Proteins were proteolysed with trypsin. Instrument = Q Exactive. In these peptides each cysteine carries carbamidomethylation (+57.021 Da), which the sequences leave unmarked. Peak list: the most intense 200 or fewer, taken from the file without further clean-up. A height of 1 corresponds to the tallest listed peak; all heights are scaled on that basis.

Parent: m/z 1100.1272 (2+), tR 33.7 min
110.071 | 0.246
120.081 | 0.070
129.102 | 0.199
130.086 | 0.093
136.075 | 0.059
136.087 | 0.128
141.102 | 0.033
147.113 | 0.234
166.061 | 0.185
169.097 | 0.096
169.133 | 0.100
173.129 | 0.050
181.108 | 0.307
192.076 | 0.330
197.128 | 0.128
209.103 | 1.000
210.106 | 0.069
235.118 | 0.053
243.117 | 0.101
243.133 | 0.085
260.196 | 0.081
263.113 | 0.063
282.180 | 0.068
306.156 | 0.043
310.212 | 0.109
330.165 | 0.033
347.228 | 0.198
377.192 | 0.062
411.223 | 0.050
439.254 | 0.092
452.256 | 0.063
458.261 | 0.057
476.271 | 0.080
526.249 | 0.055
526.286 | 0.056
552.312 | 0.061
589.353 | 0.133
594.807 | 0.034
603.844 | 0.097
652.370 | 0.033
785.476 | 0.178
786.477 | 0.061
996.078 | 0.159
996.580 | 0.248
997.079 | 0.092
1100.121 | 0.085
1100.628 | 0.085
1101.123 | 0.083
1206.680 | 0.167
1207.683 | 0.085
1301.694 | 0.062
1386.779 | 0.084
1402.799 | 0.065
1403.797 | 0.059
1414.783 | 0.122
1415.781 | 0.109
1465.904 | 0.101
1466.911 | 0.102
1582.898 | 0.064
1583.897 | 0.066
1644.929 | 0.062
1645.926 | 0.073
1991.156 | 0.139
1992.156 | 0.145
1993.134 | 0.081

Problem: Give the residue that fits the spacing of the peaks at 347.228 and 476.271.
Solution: The separation is 129.043, consistent with glutamate (E) at residue mass 129.043.

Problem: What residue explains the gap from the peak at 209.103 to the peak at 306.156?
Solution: The distance between the peaks is 97.053, which fits the residue mass of proline (P), 97.053.

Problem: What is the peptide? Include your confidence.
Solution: AHPALEDLRQGLLPVLESLK
Probability: 0.99

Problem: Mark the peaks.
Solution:
mz,ion
209.103,b2
181.108,a2
996.580,y18++ isotope
110.071,immonium H
147.113,y1
129.102,y1-H2O
347.228,y3
785.476,y7
996.078,y18++
1992.156,y18 isotope
1991.156,y18
589.353,y5
197.128,internal-PV
1414.783,b13
1415.781,b13 isotope
310.212,internal-LPV
1466.911,y13 isotope
1465.904,y13
169.133,internal-PV-CO
169.097,internal-PA
130.086,y1-NH3
439.254,internal-PVLE
997.079,y18++ 2nd isotope
243.133,internal-LE
1100.628,parent++ isotope
1100.121,parent++
1386.779,a13
1101.123,parent++ 2nd isotope
260.196,y2
476.271,y4
210.106,b2 isotope
282.180,internal-PAL
1301.694,b12
377.192,b4
786.477,y7 isotope
458.261,y4-H2O
526.286,internal-PVLES
526.249,internal-PALED
235.118,internal-HP
411.223,internal-PALE
306.156,b3
594.807,b11++
141.102,internal-PA-CO
330.165,internal-LES